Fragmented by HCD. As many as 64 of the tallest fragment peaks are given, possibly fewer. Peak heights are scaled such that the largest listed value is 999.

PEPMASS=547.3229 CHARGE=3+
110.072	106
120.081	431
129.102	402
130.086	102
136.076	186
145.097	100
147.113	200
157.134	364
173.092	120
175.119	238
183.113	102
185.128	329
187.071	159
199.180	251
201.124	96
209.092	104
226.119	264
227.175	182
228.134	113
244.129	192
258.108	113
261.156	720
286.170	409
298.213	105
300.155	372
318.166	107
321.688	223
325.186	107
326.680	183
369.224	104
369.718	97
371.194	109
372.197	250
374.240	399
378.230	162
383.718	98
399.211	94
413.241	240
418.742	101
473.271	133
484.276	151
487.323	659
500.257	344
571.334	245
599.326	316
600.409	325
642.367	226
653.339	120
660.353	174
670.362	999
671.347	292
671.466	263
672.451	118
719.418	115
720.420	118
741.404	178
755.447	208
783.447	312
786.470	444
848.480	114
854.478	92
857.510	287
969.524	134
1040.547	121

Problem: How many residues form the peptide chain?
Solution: Residue count: 15.

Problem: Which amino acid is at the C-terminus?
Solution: K, lysine.

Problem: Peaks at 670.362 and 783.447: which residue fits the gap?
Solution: They sit 113.085 apart, and that matches leucine or isoleucine (L/I) (residue mass 113.084).

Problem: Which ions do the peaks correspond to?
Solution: [(129.102, "y1-H2O"), (130.086, "y1-NH3"), (147.113, "y1"), (157.134, "int AL-CO"), (185.128, "int AL"), (187.071, "int AD"), (199.180, "int IL-CO"), (227.175, "int IL"), (228.134, "int QV"), (244.129, "y2-NH3"), (258.108, "int ADA"), (261.156, "y2"), (298.213, "int AIL"), (300.155, "int LAD"), (326.680, "b6-H2O++"), (371.194, "int ALAD"), (372.197, "b3"), (374.240, "y3"), (383.718, "b7-NH3++"), (413.241, "int DAIL"), (418.742, "b8-H2O++"), (487.323, "y4"), (500.257, "b4"), (571.334, "a5"), (599.326, "b5"), (600.409, "y5"), (642.367, "a6"), (653.339, "b6-NH3"), (670.362, "b6"), (755.447, "a7"), (783.447, "b7"), (786.470, "y7"), (854.478, "b8"), (857.510, "y8"), (1040.547, "b10")]

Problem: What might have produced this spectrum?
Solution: (+43.01)-ATRQVALADAILINK - almost certain, 99%

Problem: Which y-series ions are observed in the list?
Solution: y1, y2, y3, y4, y5, y7 and y8.

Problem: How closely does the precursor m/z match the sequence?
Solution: Expected m/z 547.3212; deviation +3.1 ppm.

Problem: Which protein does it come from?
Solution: Zinc-regulated GTPase metalloprotein activator 1A (ZNG1A, Q9BRT8), residues 190 to 204 (shared; other genes: 1).

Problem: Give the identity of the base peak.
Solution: Peak at m/z 670.362, assigned b6: the first 6 residues (ATRQVA), charge 1+.